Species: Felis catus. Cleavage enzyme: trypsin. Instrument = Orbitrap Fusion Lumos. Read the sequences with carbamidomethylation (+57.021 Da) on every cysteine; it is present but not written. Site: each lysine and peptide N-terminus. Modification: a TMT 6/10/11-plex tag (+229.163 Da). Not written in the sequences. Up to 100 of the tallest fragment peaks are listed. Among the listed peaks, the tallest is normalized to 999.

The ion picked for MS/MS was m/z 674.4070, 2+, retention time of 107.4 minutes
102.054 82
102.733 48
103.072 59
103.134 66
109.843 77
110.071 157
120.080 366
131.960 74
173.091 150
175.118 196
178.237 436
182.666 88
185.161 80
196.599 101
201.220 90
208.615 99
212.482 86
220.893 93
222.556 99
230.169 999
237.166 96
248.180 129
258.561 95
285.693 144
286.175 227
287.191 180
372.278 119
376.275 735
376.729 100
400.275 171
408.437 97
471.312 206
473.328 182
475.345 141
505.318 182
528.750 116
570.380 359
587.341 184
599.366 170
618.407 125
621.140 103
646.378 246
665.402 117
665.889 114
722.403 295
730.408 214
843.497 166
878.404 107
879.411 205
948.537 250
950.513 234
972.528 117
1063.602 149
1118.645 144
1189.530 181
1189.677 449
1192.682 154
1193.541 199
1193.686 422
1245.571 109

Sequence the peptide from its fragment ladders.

The 2+ precursor ion, m/z 674.4070, has neutral mass 1346.799 Da.

The y series goes from the C-terminus, and its starting value is water plus a proton (19.018):
y1 376.275: +357.257 = K(+229.16)
y2 505.318: +129.043 = E
y3 618.407: +113.089 = L/I
y? 948.537: +330.130 = a gap (residues unknown)
The whole peptide (MH+) lies 399.27 above the last y ion, matching a gap, perhaps A + V, or G + L/I, after taking off the terminal +229.16

Beginning at a proton (1.007), read the b ions from the N-terminus:
b1 287.191: +286.184 = G with the terminal +229.16
b2 400.275: +113.084 = L/I
b3 471.312: +71.037 = A
b4 599.366: +128.054 = Q
b5 730.408: +131.042 = M
b6 843.497: +113.089 = L/I
b7 972.528: +129.031 = E
Mass difference, last b ion to MH+ minus H2O: 357.27 = K(+229.16)

Peptide matched to the spectrum: GIAQMLEK, computed mass 1346.800 Da. The steps do not tell L from I, so the letters chosen there are not shown by the ladders.

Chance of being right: 0.99
Interpreted peaks:
102.054 imm. E
230.169 tag ion
287.191 b1
372.278 a2
376.275 y1
400.275 b2
471.312 b3
505.318 y2
599.366 b4
618.407 y3
665.402 prec-H2O++
665.889 prec-NH3++
730.408 b5
843.497 b6
948.537 y6
972.528 b7